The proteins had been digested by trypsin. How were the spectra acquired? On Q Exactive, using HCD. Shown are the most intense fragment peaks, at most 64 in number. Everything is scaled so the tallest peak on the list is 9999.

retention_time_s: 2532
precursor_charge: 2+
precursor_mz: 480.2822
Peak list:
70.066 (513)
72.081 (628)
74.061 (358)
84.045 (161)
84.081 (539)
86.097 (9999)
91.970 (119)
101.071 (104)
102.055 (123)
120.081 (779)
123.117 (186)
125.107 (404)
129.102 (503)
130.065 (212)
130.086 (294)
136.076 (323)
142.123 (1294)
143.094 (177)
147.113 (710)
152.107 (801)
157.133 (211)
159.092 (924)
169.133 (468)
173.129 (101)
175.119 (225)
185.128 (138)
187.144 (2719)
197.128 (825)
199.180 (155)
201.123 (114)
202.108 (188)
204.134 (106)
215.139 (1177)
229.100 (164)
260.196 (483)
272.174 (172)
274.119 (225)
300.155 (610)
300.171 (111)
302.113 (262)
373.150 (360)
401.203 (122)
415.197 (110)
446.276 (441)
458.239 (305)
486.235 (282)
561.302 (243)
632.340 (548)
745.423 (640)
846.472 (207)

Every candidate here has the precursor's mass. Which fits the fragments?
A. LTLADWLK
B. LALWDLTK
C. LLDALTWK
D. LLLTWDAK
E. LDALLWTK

A, peptide LTLADWLK.

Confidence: very high, 99%
Peak assignments:
ion	m/z
Imm-T	74.061
Imm-K-NH3	84.081
Imm-L/I	86.097
y1-H2O	129.102
y1-NH3	130.086
y1	147.113
int(LA-CO)	157.133
Imm-W	159.092
int(LA)	185.128
a2	187.144
b2-H2O	197.128
b2	215.139
y2	260.196
int(WL-CO)	272.174
int(DW-CO)	274.119
int(LAD)	300.155
int(WL)	300.171
int(DW)	302.113
int(ADW)	373.150
int(TLAD)	401.203
int(DWL)	415.197
y3	446.276
int(LADW)	486.235
y4	561.302
y5	632.340
y6	745.423
y7	846.472